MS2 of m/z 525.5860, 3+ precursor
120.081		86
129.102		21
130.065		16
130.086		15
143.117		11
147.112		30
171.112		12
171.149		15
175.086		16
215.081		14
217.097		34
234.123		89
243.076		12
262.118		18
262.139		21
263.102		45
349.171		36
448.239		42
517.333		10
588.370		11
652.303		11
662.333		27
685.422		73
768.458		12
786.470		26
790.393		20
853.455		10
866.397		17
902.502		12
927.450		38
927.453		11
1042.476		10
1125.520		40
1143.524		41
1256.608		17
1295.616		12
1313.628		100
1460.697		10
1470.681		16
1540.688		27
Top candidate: NFGLTDHQVDVSDK
Confidence: 99%
PTMs: none
Chemical formula: C67H103N19O25
Error: -0.7 ppm
Residues whose order the peaks leave open: V9-D10
Ions assigned: a2 (234.123) | imm F (120.081) | y4 (448.239) | y10 (1143.524) | y10-H2O (1125.520) | y3 (349.171) | y1 (147.112) | y6 (662.333) | y2 (262.139) | y1-H2O (129.102) | y7 (790.393) | b2 (262.118) | y11 (1256.608) | y3++ (175.086) | y1-NH3 (130.086) | int GL (171.112) | y8 (927.453) | int GL-CO (143.117) | y9 (1042.476) | y13 (1460.697)
Likely also present: FDTPATVAVK (2+, m/z 524.79): b2 (263.102) | y5 (517.333) | y6 (588.370) | y7 (685.422) | y8 (786.470)

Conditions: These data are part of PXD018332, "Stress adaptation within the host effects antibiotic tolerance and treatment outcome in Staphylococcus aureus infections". The biological material was derived from Staphylococcus aureus. The sample: extract: insoluble protein fraction, trypsin digest. Protease used: trypsin. The instrument in this experiment was Q Exactive.